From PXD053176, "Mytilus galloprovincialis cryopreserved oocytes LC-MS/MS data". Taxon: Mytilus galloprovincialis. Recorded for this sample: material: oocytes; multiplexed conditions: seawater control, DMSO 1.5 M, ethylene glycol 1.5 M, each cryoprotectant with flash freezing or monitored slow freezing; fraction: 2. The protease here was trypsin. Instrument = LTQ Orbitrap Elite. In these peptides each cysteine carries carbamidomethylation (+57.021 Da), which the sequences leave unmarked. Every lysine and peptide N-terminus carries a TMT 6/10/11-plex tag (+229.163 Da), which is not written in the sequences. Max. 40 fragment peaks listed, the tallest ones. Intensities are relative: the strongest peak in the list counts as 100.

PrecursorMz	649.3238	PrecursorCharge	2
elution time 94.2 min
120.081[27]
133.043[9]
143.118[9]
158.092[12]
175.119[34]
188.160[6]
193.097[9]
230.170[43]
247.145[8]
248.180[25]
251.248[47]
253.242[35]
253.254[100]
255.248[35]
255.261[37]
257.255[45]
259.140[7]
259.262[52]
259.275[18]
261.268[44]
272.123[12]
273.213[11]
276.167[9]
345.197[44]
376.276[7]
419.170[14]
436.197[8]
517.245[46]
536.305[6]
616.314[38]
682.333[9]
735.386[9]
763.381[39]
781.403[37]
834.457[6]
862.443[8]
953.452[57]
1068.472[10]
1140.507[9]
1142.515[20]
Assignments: 175.119 is y1 +R, 276.167 is y2 +T, 436.197 is y3 +C, 682.333 is y5 +FV, 781.403 is y6 +V, 953.452 is y8 +GD, 345.197 is b1 +N[+0.9840], 517.245 is b3 +GD, 616.314 is b4 +V, 763.381 is b5 +F, 862.443 is b6 +V, 158.092 is y1-NH3, 259.140 is y2-NH3, 419.170 is y3-NH3, 735.386 is a5, 834.457 is a6, 272.123 is int GDV, 120.081 is F immonium, 133.043 is C(cam) immonium, 230.170 is tag ion
Proposed sequence: N[+0.9840]GDVFVCTR
Chance of being right: 99%
Close rivals: none
Elemental formula: C52[13C]4H89N14[15N]O18S | Bond coverage: 7 of 8 | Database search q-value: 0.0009 | Precursor neutral mass: 1296.633 Da | Order not fixed by the main ion series: G2-D3